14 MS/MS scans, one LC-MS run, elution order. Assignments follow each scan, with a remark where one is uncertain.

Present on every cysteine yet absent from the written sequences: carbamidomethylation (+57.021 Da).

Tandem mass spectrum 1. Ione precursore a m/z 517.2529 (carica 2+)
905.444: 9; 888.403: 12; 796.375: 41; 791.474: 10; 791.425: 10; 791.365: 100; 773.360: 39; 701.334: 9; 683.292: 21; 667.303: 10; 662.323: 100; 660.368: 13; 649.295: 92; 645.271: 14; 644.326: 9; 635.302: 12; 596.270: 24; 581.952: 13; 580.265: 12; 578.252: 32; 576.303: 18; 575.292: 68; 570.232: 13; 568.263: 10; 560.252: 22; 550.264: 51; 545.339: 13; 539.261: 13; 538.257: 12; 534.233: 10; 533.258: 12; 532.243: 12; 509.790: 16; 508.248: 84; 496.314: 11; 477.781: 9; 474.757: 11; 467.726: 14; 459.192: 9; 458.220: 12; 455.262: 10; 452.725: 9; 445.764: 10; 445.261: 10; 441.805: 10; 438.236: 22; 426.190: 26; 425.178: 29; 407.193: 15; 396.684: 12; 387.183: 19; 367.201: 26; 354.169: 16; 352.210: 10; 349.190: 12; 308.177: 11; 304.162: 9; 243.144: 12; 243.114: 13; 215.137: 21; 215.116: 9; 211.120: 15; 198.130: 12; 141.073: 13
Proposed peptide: ELESHAYGK [probable]
Mods: none; Calculated monoisotopic mass: 1032.4876 Da; Precursor mass error: +3.5 ppm; Explained intensity: 52%; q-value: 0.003; Neutral mass: 1032.491 Da; Residues the ladder does not order: Y7-K9
Ions assigned:
- y3, 367.20
- y4, 438.24
- y5, 575.29
- y6, 662.32
- y7, 791.37
- y8(2+), 452.73
- b5, 596.27
- b6, 667.30
- y6-H2O, 644.33
- y7-H2O, 773.36
- y7-H2O(2+), 387.18
- b3-H2O, 354.17
- b5-H2O, 578.25
- b6-H2O, 649.30
- a2, 215.14
- precursor-H2O(2+), 508.25
- int. ESHA, 425.18

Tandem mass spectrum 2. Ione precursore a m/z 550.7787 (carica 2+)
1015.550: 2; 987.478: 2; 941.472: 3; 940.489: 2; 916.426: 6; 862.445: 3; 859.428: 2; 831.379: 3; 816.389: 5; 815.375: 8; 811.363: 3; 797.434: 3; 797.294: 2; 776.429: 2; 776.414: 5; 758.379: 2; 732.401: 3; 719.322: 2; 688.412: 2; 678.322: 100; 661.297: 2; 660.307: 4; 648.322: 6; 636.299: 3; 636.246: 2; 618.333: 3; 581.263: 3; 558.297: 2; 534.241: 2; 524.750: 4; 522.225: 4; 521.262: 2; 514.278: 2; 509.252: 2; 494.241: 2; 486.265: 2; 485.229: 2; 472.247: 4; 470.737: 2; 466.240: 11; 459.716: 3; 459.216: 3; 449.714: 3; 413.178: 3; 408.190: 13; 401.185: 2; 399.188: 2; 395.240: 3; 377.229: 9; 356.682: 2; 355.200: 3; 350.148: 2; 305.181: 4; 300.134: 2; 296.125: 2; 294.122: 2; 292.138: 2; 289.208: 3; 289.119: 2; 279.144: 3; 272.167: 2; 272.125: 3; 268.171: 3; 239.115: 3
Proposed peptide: LATHPDYQR [probable]
Mods: none; Calculated monoisotopic mass: 1099.5411 Da; Precursor mass error: +1.6 ppm; Explained intensity: 54%; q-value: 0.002; Neutral mass: 1099.543 Da; Residues the ladder does not order: Y7-R9
Ions assigned:
- y3, 466.24
- y4, 581.26
- y5, 678.32
- y6, 815.38
- y6(2+), 408.19
- y7, 916.43
- y8, 987.48
- y8(2+), 494.24
- y5-H2O, 660.31
- y5-NH3, 661.30
- y6-H2O(2+), 399.19
- y7-H2O(2+), 449.71
- y8-H2O(2+), 485.23
- int. TH, 239.12
- int. HPD, 350.15

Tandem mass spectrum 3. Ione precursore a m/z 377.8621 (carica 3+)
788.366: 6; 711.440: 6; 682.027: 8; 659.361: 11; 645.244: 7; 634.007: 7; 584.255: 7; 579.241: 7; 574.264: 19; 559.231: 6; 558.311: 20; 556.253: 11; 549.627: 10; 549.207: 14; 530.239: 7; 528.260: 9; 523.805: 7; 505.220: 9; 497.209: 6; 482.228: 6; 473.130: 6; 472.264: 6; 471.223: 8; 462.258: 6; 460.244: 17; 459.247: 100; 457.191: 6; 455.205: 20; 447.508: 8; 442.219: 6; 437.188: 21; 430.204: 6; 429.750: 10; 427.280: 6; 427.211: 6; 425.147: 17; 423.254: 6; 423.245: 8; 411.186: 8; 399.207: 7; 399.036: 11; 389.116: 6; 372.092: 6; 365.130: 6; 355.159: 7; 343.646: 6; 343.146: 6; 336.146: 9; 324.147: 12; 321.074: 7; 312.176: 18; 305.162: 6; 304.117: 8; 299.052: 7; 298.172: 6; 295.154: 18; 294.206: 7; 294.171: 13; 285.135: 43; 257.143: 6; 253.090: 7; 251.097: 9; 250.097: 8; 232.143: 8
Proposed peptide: HFSTTVFHR [probable]
Mods: none; Calculated monoisotopic mass: 1130.5621 Da; Precursor mass error: +2.1 ppm; Explained intensity: 39%; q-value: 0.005; Neutral mass: 1130.564 Da; Residues the ladder does not order: H1-F2, S3-T4, H8-R9
Ions assigned:
- y2, 312.18
- y3, 459.25
- y4, 558.31
- y5, 659.36
- b2, 285.14
- b5, 574.26
- y2-NH3, 295.15
- y3-NH3, 442.22
- b4-H2O, 455.21
- b5-H2O, 556.25
- a2, 257.14

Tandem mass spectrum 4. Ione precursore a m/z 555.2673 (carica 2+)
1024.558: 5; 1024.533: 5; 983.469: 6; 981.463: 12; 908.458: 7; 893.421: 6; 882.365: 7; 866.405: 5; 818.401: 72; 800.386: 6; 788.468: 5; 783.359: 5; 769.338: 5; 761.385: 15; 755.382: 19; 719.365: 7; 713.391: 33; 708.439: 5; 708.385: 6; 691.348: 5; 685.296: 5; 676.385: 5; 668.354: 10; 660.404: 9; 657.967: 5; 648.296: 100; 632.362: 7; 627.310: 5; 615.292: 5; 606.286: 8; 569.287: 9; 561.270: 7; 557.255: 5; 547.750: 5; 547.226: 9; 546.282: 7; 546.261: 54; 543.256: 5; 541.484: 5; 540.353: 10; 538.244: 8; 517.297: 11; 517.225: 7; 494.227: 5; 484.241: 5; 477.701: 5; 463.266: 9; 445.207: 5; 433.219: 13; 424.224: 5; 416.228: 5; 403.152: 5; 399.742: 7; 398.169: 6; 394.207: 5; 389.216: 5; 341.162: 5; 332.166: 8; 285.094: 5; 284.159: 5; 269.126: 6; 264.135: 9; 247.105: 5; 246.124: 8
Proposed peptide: QYGLSEQER [probable]
Mods: none; Calculated monoisotopic mass: 1108.5149 Da; Precursor mass error: +4.6 ppm; Explained intensity: 43%; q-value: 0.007; Neutral mass: 1108.520 Da; Residues the ladder does not order: E6-R9
Ions assigned:
- y4, 561.27
- y5, 648.30
- y6, 761.39
- y7, 818.40
- y8, 981.46
- y4-H2O, 543.26
- y7-H2O, 800.39
- b4-NH3, 445.21
- a2, 264.14
- precursor-H2O(2+), 546.26

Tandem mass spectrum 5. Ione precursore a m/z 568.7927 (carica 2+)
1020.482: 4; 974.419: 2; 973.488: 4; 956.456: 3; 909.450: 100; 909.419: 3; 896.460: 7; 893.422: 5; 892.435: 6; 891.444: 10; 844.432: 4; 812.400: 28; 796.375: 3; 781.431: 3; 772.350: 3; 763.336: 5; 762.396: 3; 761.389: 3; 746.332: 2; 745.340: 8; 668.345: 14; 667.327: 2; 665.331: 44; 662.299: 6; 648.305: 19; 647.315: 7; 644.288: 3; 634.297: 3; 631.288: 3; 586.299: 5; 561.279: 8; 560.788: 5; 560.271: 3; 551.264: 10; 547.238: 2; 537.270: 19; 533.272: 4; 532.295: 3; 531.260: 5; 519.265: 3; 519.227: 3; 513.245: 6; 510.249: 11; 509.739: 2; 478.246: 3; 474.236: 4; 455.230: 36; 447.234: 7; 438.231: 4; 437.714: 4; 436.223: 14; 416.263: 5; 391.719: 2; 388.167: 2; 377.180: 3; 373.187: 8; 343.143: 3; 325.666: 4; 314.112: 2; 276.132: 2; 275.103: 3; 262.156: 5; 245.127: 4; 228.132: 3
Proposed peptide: VQPFQTGMTK [secure]
Mods: none; Calculated monoisotopic mass: 1135.5696 Da; Precursor mass error: +1.1 ppm; Explained intensity: 63%; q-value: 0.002; Neutral mass: 1135.571 Da; Residues the ladder does not order: G7-K10
Ions assigned:
- y4, 436.22
- y5, 537.27
- y6, 665.33
- y7, 812.40
- y8, 909.45
- y8(2+), 455.23
- y9(2+), 519.27
- b2, 228.13
- y6-H2O, 647.32
- y6-NH3, 648.31
- y8-H2O, 891.44
- y9-NH3, 1020.48
- y9-H2O(2+), 510.25
- int. PF, 245.13
- int. QPF, 373.19
- int. PFQT, 474.24
- int. PFQTG, 531.26
- int. PFQTGM, 662.30

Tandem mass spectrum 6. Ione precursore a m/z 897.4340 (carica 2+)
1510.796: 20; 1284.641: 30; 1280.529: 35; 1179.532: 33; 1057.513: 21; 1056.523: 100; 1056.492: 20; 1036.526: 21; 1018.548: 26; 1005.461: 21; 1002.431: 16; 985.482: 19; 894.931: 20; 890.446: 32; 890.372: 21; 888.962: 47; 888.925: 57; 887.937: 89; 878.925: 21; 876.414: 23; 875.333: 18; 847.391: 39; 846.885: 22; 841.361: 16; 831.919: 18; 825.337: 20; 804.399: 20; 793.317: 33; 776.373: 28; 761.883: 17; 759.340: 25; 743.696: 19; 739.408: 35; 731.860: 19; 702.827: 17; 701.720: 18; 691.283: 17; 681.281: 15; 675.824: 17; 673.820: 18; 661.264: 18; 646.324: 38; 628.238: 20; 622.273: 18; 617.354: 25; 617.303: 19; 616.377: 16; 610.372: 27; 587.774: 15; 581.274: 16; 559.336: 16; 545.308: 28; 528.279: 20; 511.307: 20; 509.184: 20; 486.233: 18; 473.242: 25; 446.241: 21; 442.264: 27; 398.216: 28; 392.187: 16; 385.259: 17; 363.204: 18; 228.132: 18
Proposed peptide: not identified
Neutral mass: 1792.853 Da

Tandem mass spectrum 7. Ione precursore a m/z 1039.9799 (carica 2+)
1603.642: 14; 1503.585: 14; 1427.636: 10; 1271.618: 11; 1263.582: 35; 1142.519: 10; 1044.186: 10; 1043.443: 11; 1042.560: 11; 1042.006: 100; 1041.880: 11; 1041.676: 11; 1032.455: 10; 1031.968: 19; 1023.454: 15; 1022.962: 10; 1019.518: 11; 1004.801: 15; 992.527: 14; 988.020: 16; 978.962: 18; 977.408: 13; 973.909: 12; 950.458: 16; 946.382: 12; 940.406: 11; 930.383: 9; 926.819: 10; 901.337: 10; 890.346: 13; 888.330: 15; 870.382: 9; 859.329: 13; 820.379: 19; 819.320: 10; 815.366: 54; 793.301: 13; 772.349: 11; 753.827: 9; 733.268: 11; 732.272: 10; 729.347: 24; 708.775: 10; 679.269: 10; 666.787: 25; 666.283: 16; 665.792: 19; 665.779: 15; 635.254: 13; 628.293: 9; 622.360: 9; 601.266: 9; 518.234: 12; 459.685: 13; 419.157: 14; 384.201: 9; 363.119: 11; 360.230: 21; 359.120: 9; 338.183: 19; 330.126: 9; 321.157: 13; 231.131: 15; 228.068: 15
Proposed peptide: unknown
Neutral mass: 2077.945 Da

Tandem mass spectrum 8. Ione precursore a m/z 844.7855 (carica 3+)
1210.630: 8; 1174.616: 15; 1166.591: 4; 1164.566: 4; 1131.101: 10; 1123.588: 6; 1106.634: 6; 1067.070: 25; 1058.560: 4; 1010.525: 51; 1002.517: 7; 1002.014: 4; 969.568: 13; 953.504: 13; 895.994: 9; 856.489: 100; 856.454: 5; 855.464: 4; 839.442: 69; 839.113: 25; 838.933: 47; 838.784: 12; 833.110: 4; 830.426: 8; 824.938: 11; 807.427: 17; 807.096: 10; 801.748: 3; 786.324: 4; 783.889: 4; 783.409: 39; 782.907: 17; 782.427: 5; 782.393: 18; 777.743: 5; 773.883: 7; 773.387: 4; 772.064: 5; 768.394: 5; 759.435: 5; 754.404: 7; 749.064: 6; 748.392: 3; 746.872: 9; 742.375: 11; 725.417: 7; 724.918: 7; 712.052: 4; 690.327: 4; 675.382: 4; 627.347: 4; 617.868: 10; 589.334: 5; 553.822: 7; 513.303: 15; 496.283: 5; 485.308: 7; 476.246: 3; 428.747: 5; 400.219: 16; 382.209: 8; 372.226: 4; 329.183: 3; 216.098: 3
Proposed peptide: unassigned
Neutral mass: 2531.335 Da

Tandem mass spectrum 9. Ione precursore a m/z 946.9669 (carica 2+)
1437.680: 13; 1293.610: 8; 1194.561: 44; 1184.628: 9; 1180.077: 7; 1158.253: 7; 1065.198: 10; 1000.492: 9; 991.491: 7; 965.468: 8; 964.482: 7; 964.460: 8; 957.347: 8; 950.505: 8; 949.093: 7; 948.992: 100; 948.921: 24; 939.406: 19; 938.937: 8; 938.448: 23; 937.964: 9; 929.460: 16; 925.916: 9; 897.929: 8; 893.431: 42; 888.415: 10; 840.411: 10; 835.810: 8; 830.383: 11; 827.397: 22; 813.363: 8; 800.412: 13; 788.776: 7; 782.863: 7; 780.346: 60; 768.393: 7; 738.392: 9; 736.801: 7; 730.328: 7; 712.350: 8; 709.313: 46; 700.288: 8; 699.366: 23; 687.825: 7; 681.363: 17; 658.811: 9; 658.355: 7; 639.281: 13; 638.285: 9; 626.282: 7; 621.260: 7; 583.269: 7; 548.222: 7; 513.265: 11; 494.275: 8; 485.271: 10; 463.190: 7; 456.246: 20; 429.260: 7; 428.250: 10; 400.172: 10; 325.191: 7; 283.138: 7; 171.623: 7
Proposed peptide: unknown
Neutral mass: 1891.919 Da

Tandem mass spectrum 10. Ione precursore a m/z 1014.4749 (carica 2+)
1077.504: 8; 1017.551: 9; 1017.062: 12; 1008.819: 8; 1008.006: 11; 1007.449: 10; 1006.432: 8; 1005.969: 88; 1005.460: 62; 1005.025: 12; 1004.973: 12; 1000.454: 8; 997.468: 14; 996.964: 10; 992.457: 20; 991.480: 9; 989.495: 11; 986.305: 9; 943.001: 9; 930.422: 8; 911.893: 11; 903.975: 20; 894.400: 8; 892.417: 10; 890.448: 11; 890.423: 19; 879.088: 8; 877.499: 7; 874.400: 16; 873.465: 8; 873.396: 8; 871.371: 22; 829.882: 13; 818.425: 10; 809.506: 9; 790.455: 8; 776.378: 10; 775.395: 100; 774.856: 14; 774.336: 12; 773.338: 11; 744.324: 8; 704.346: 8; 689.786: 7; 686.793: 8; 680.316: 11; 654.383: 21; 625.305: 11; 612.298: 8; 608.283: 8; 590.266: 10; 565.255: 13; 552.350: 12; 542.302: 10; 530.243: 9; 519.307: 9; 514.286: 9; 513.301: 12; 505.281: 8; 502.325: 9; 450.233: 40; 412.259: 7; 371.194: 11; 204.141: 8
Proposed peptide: unassigned
Neutral mass: 2026.935 Da

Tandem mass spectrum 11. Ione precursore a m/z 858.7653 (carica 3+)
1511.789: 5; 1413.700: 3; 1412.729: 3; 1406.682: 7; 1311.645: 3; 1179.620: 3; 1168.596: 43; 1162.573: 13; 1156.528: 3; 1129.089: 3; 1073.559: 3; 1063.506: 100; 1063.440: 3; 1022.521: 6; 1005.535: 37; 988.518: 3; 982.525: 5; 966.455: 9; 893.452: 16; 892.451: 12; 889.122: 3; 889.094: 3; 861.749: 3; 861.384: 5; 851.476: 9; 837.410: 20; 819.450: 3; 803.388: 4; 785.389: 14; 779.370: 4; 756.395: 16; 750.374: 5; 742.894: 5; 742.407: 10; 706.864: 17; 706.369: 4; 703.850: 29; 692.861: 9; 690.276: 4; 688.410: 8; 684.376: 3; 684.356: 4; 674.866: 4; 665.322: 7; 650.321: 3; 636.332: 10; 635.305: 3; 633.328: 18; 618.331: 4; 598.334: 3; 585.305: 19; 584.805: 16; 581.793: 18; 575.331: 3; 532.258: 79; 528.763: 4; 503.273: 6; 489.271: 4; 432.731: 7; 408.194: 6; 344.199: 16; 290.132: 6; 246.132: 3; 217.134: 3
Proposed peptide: no confident match
Neutral mass: 2573.274 Da

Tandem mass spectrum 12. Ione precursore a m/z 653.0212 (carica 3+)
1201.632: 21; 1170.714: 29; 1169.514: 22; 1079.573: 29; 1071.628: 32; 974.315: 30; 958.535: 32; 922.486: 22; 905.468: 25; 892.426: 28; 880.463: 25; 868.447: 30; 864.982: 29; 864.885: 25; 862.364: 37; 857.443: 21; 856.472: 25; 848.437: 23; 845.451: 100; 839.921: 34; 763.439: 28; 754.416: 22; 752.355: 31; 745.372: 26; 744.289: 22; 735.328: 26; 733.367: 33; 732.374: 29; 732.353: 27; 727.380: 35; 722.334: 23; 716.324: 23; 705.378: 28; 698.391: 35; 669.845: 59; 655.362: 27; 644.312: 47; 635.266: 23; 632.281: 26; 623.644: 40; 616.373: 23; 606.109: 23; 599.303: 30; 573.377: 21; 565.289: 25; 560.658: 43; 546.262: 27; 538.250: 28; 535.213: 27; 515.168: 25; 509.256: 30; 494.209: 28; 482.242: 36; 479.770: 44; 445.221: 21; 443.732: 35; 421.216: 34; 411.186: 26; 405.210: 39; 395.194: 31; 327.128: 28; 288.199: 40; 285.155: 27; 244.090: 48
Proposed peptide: no confident match
Neutral mass: 1956.042 Da

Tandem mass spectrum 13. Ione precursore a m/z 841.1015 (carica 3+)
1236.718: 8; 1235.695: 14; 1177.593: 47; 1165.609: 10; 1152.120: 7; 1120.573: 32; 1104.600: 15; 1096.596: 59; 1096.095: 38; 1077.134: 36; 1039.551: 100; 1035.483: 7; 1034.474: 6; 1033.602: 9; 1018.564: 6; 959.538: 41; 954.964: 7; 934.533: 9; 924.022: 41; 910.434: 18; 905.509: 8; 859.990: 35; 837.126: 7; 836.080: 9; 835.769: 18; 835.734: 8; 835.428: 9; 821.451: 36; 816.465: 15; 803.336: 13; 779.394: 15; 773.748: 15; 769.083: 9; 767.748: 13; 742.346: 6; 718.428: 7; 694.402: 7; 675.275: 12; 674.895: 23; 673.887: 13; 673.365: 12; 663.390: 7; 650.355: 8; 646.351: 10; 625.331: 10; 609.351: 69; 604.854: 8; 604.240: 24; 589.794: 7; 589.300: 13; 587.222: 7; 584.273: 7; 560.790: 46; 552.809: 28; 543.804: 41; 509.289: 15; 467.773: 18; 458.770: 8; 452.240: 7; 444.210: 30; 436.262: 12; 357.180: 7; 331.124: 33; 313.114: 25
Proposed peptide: unassigned
Neutral mass: 2520.283 Da

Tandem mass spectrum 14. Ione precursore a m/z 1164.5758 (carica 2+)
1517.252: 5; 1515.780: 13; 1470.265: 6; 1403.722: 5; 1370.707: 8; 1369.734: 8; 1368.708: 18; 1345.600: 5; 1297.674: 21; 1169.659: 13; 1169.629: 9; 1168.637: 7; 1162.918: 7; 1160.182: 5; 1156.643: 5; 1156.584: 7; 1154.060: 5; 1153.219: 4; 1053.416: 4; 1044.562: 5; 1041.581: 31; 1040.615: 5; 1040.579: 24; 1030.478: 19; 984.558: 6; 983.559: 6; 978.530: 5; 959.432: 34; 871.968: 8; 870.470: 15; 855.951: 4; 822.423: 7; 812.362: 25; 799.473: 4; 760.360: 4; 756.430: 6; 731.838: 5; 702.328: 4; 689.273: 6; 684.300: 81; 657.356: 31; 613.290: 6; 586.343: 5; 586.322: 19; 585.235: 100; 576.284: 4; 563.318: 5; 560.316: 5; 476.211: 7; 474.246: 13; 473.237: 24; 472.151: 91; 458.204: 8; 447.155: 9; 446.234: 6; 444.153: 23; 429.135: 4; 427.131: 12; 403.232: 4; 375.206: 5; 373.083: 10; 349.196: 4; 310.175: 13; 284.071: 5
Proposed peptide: unidentified
Neutral mass: 2327.137 Da

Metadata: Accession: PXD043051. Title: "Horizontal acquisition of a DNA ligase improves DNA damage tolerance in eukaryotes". The origin of the sample is Adineta vaga. Sample conditions: material: whole animal soluble protein extract. The proteins had been digested by trypsin. MS/MS acquired on timsTOF Pro.